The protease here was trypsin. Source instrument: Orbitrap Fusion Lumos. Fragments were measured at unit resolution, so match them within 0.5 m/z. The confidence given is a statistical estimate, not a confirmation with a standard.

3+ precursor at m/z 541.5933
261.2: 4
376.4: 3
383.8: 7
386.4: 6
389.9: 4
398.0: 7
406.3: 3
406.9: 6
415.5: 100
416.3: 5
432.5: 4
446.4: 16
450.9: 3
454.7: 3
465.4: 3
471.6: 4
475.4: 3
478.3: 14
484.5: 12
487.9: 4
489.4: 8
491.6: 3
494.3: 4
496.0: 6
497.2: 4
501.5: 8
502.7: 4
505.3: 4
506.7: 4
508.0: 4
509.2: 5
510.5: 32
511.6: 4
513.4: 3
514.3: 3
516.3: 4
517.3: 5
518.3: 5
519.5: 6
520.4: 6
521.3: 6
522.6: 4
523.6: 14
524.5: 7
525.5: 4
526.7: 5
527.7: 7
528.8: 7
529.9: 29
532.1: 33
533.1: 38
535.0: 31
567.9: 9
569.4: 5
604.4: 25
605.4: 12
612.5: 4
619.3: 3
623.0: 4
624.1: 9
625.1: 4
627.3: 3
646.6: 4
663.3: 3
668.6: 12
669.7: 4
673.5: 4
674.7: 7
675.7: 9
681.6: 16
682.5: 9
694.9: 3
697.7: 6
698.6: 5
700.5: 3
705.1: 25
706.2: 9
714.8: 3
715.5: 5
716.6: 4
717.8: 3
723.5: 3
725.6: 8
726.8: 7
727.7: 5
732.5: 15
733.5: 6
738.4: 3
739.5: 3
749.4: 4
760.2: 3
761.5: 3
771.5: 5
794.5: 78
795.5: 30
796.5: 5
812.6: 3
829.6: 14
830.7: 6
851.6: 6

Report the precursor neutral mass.
From (m/z − 1.00728) × 3 we get 1621.758 Da.

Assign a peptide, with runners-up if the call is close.
1. GIEHEDLPQDLDNK	0.99

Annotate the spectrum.
261.2	y2
376.4	y3
489.4	y4
604.4	y5
732.5	y6
829.6	y7
415.5	y7(2+)
794.5	b7
446.4	b8(2+)
510.5	b9(2+)
567.9	b10(2+)
501.5	b9-18(2+)
605.4	y5 M+1
733.5	y6 M+1
795.5	b7 M+1
830.7	y7 M+1

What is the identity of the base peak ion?
What appears at m/z 415.5 is y7(2+), namely the last 7 residues (PQDLDNK), charge 2+.

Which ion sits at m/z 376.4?
m/z 376.4 is assigned as y3, that is, the last 3 residues (DNK), charge 1+.